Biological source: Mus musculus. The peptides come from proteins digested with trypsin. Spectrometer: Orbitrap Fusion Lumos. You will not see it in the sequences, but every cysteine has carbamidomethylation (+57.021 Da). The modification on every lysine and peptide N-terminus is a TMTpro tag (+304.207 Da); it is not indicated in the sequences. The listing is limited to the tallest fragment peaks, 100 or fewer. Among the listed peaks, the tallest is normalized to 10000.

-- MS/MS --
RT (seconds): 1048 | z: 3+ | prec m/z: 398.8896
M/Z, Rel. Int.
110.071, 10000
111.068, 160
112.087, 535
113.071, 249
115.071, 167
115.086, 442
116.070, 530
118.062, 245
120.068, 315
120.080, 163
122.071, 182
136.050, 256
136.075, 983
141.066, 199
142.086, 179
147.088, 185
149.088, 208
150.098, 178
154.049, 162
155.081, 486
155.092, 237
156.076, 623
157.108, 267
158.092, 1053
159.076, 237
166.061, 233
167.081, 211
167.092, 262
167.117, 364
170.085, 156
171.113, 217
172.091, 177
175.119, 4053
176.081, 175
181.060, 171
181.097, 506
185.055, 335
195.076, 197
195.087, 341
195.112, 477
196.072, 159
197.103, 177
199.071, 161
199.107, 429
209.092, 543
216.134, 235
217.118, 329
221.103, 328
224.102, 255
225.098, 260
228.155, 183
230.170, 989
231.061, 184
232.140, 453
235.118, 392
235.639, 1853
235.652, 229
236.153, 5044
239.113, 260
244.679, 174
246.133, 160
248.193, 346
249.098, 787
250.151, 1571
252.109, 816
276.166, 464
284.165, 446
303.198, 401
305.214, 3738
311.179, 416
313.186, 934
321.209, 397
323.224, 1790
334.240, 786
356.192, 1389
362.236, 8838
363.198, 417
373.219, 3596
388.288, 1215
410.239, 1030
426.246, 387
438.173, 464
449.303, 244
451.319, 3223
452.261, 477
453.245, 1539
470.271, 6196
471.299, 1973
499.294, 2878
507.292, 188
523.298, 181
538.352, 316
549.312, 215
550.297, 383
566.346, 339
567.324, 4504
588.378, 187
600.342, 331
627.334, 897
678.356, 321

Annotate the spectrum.
y1 175.119
y2 276.166
y3 373.219
y4 470.271
y4++ 235.639
y5 567.324
y5++ 284.165
b1 362.236
b2 499.294
b2++ 250.151
b4++ 363.198
y1-H2O 157.108
y1-NH3 158.092
y3-NH3 356.192
y4-H2O 452.261
y4-NH3 453.245
y5-H2O 549.312
y5-NH3 550.297
y6-H2O 678.356
a1 334.240
a2 471.299
a3 600.342
internal PP-CO 167.117
internal PT-CO 171.113
internal PT-H2O 181.097
internal PP 195.112
internal PT 199.107
immonium H 110.071
immonium R-NH3 112.087
whole tag 305.214

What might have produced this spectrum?
- GHEPPPTR (confidence 99%)